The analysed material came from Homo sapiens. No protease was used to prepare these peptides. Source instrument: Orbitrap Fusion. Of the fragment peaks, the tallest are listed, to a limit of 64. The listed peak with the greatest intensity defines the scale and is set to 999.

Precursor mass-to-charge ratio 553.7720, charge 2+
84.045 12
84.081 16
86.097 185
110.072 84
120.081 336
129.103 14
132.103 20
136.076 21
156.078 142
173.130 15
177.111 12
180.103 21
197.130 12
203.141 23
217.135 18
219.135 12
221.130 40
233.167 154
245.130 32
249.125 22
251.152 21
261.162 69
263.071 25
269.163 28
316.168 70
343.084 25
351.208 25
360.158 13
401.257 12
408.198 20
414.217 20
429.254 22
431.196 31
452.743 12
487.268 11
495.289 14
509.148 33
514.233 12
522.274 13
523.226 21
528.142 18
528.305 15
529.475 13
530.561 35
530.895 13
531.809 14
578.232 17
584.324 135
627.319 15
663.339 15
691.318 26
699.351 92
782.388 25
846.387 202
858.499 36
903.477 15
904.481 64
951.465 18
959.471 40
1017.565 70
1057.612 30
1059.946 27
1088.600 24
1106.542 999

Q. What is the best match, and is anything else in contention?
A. FLM(ox)DPFAIH
Probability: 0.99

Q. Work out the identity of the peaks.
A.
- immonium L/I, 86.097
- immonium H, 110.072
- immonium F, 120.081
- y1, 156.078
- internal PF-CO, 217.135
- a2, 233.167
- internal PF, 245.130
- y2-H2O, 251.152
- b2, 261.162
- internal M(ox)D, 263.071
- y2, 269.163
- internal PFA, 316.168
- internal DPF, 360.158
- b3, 408.198
- internal PFAI, 429.254
- internal DPFA, 431.196
- y4, 487.268
- b4, 523.226
- y5, 584.324
- y6, 699.351
- y7-CH4SO, 782.388
- y7, 846.387
- b8, 951.465
- y8, 959.471
- precursor, 1106.542

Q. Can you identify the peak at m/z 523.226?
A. mz=523.226; ion=b4; description=the first 4 residues (FLMD), charge 1+

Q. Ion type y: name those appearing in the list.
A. y1, y2, y4, y5, y6, y7 and y8.

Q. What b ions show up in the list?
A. b2, b3, b4 and b8.